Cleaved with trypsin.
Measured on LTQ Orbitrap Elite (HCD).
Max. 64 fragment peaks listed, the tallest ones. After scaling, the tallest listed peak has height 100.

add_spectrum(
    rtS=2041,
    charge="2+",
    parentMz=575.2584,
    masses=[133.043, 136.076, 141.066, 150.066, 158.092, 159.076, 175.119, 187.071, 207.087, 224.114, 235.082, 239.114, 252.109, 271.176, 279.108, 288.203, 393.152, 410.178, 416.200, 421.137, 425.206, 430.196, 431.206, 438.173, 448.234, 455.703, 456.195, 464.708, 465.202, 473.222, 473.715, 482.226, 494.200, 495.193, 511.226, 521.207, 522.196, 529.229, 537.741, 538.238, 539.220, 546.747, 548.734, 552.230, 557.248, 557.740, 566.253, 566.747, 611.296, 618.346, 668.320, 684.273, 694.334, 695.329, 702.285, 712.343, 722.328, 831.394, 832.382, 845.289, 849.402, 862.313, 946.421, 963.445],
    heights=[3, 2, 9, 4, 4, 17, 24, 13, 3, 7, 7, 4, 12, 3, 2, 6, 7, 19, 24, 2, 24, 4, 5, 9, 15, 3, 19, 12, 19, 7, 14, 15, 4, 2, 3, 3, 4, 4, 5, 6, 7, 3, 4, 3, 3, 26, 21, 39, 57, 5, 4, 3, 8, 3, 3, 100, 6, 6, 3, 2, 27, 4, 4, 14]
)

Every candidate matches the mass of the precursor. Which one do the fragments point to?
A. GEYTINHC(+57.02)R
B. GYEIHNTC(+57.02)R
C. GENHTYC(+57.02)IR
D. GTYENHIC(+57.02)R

The peptide is GENHTYC(+57.02)IR (C). Tally of matched b and y ions: 5 for A, 2 for B, 15 for C and 5 for D.

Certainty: high
Identified fragments:
  133.043 imm(C(cam))
  136.076 imm(Y)
  158.092 y1-NH3+
  159.076 a2+
  175.119 y1+
  187.071 b2+
  224.114 internal NH-CO
  239.114 internal HT
  252.109 internal NH
  271.176 y2-NH3+
  288.203 y2+
  410.178 a4+
  416.200 y6-H2O++
  425.206 y6++
  431.206 y3-NH3+
  438.173 b4+
  448.234 y3+
  473.222 y7-H2O++
  473.715 y7-NH3++
  482.226 y7++
  511.226 a5+
  521.207 b5-H2O+
  522.196 b5-NH3+
  537.741 y8-H2O++
  538.238 y8-NH3++
  539.220 b5+
  546.747 y8++
  566.253 precursor-H2O++
  566.747 precursor-NH3++
  611.296 y4+
  684.273 b6-H2O+
  694.334 y5-H2O+
  702.285 b6+
  712.343 y5+
  831.394 y6-H2O+
  832.382 y6-NH3+
  845.289 b7-NH3+
  849.402 y6+
  862.313 b7+
  946.421 y7-NH3+
  963.445 y7+